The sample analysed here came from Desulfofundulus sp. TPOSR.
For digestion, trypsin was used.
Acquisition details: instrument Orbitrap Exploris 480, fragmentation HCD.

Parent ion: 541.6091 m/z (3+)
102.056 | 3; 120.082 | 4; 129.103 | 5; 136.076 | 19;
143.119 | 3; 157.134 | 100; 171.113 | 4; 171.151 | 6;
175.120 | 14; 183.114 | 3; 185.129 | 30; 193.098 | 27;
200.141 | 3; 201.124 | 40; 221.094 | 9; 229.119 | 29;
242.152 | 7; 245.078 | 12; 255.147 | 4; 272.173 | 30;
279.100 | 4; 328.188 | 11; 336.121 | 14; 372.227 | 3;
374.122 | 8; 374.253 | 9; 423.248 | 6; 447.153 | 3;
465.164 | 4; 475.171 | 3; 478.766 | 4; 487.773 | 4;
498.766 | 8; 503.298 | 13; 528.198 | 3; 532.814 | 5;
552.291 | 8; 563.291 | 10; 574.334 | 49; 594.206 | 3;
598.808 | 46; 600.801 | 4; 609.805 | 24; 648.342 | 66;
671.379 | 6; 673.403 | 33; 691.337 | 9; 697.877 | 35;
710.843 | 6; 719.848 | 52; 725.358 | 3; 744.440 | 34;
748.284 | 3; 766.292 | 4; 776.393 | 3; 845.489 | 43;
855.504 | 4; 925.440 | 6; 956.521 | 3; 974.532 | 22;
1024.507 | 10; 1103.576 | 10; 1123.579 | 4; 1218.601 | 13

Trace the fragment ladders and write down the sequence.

Neutral mass 1621.805 Da (precursor m/z 541.6091, 3+).

y series, C-terminal end first, starting from the mass of water plus a proton (19.018):
y1 175.120: +156.102 = R
y3 374.253: +199.133 = maybe A + K; order not shown
y4 503.298: +129.045 = E
y5 574.334: +71.036 = A
y6 673.403: +99.069 = V
y7 744.440: +71.037 = A
y8 845.489: +101.049 = T
y9 974.532: +129.043 = E
y10 1103.576: +129.044 = E
y11 1218.601: +115.025 = D
The last y ion falls 404.21 short of MH+, which corresponds to an open gap

The b series goes from the N-terminus, and its starting value is a proton (1.007):
b2 185.129: +184.122 = maybe A + L/I; order not shown
b3 242.152: +57.023 = G

The complement of y 1218.601 lies 163.07 from b 242.152: Y

The steps fix <gap 184.122>GYDEETAVAE<gap 199.133>R, where a mass stands for residues that they leave open.

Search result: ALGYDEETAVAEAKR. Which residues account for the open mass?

Gap 184.122 -> AL (184.121)
Gap 199.133 -> AK (199.132)
Peptide mass: 1621.795 Da (calculated).

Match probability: 99%
What each peak is: 102.056 = imm E | 136.076 = imm Y | 143.119 = internal-LG-CO | 157.134 = a2 | 171.113 = internal-LG | 175.120 = y1 | 185.129 = b2 | 193.098 = internal-GY-CO | 200.141 = internal-AK | 221.094 = internal-GY | 242.152 = b3 | 245.078 = internal-DE | 279.100 = internal-YD | 336.121 = internal-GYD | 374.122 = internal-DEE | 374.253 = y3 | 423.248 = y8++ | 465.164 = internal-GYDE | 475.171 = internal-DEET | 478.766 = y9-H2O++ | 487.773 = y9++ | 503.298 = y4 | 552.291 = y10++ | 574.334 = y5 | 600.801 = y11-H2O++ | 609.805 = y11++ | 673.403 = y6 | 691.337 = y12++ | 710.843 = y13-H2O++ | 719.848 = y13++ | 744.440 = y7 | 776.393 = y14++ | 845.489 = y8 | 956.521 = y9-H2O | 974.532 = y9 | 1103.576 = y10 | 1218.601 = y11